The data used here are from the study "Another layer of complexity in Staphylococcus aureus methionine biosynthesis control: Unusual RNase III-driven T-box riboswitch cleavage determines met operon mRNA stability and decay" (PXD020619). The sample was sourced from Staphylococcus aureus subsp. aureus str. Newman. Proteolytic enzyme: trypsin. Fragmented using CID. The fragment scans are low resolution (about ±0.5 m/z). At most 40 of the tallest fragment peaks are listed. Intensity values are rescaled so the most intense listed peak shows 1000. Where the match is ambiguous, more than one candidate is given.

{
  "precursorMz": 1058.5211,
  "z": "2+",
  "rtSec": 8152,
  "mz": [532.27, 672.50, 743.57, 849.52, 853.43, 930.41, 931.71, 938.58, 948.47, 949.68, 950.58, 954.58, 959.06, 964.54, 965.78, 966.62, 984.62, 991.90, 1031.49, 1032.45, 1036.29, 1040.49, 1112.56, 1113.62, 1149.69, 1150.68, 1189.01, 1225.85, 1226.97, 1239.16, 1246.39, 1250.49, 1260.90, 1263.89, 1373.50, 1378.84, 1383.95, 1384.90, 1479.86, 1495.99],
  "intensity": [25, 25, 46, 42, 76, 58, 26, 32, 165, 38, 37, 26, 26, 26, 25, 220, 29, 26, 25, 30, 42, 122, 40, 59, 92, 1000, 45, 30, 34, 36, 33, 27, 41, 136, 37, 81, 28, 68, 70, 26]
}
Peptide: AYVSSETDIPFYAEAFGIK[Label:13C(6)15N(2)] (prob. 90%)
Modified residues: a heavy SILAC label on K19 | Formula: C93[13C]6H142N18[15N]2O31 | Monoisotopic mass: 2115.0292 Da | Precursor mass error: -0.7 ppm | Share of listed intensity explained: 61% | Order not fixed by the main ion series: A1-E6, P10-Y12, E14-K19
Fragment assignments: 672.50 y6, 743.57 y7 +A, 1150.68 y10 +PFY, 1263.89 y11 +I, 1378.84 y12 +D, 1479.86 y13 +T, 853.43 b8, 966.62 b9 +I, 948.47 b9-H2O, 938.58 a9